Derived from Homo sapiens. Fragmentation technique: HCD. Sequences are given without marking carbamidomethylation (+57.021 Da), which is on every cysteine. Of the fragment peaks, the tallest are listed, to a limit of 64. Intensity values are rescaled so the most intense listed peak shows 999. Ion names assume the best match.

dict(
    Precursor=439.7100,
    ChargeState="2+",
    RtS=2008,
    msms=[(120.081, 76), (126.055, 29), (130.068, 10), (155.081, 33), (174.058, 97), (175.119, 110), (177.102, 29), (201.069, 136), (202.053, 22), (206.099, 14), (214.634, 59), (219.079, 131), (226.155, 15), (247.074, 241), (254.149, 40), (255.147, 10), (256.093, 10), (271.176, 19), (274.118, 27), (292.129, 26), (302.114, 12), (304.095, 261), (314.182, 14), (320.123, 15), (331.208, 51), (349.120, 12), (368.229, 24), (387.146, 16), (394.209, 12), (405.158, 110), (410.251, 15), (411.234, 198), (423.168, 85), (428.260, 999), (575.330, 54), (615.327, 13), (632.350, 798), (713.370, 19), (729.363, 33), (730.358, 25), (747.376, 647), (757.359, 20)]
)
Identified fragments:
y1 175.119
y3 331.208
y4 428.260
y4²⁺ 214.634
y5 575.330
y6 632.350
y7 747.376
b2 247.074
b3 304.095
y3-NH3 314.182
y4-H2O 410.251
y4-NH3 411.234
y6-NH3 615.327
y7-H2O 729.363
a2 219.079
int PG 155.081
int PGV 254.149
int DGF 320.123
imm. F 120.081
Sequence: MDGFPGVR - 0.90
Modifications: none
Calculated monoisotopic mass: 877.4116 Da
Error: -7.0 ppm
Cleavages seen: 6 of 7
Protein: Brevican core protein (BCAN, Q96GW7)
Location: 228-235
Protein's organism: Homo sapiens
Precursor neutral mass: 877.405 Da
Order not shown by the fragments: G6-V7